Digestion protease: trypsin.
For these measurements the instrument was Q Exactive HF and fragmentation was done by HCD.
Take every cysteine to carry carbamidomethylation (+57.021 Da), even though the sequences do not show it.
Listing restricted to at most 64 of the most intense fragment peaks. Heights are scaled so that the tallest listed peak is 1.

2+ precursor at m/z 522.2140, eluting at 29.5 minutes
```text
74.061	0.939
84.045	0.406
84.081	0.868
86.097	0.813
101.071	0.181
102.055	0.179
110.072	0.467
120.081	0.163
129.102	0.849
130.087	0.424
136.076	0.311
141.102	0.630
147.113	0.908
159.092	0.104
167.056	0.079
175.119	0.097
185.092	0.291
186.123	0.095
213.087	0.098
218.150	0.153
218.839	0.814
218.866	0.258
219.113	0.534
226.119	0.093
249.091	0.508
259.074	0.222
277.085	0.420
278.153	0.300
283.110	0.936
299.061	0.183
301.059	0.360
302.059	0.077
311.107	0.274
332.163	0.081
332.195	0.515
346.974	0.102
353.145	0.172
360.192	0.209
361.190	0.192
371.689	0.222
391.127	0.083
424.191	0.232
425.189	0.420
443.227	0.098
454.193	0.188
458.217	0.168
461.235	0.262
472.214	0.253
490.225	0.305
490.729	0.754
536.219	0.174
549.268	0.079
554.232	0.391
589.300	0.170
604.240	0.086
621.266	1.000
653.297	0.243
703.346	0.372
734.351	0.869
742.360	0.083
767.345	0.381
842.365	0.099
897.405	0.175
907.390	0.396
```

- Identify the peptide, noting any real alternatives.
  M(+15.99)ENVEM(+15.99)MK
Est. probability: 0.90
Close rivals: M(+15.99)ENVEMM(+15.99)K - 0.10

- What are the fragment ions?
  m/z 147.113: y1+
m/z 278.153: y2+
m/z 425.189: y3+
m/z 554.232: y4+
m/z 653.297: y5+
m/z 767.345: y6+
m/z 277.085: b2+
m/z 391.127: b3+
m/z 129.102: y1-H2O+
m/z 130.087: y1-NH3+
m/z 361.190: y3-CH4SO+
m/z 536.219: y4-H2O+
m/z 589.300: y5-CH4SO+
m/z 703.346: y6-CH4SO+
m/z 213.087: b2-CH4SO+
m/z 259.074: b2-H2O+
m/z 249.091: a2+
m/z 84.045: immonium E-H2O
m/z 84.081: immonium K-NH3
m/z 102.055: immonium E
Apparently also in the isolation window: M(+15.99)YICEGQK [z=2] - b2+ 311.107, y3+ 332.195, b3+ 424.191, y4+ 461.235, y5+ 621.266, y6+ 734.351